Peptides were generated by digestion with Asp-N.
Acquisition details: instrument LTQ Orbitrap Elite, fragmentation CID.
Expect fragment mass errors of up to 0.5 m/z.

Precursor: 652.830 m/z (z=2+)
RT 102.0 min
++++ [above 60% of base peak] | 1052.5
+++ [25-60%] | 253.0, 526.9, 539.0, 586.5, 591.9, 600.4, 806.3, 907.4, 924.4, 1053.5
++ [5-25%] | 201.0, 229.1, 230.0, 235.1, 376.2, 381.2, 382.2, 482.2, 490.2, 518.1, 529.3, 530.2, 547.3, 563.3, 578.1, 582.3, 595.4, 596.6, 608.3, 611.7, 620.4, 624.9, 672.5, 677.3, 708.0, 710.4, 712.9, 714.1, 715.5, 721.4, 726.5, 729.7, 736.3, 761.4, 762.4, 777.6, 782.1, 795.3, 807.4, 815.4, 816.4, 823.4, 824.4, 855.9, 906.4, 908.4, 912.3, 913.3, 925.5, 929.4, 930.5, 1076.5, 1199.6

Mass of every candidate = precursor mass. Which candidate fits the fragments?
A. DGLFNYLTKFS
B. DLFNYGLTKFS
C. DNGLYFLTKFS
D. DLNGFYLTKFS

(B)
In terms of matched b and y ions, the counts are 12 for A, 18 for B, 13 for C and 15 for D.

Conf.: good, 95%
Close rivals: DLFNGYLTKFS [speculative, 5%]
Labelled peaks, assuming the first:
- 253.0: y2
- 381.2: y3
- 482.2: y4
- 815.4: y7
- 929.4: y8
- 1076.5: y9
- 539.0: y9^2
- 229.1: b2
- 376.2: b3
- 490.2: b4
- 823.4: b7
- 924.4: b8
- 1052.5: b9
- 526.9: b9^2
- 1199.6: b10
- 600.4: b10^2
- 235.1: y2-H2O
- 806.3: b7-NH3
- 906.4: b8-H2O
- 907.4: b8-NH3
- 201.0: a2
- 595.4: y5 or y10^2
- 807.4: b7-NH3+i
- 816.4: y7+i
- 908.4: b8-NH3+i
- 925.5: b8+i
- 930.5: y8+i
- 1053.5: b9+i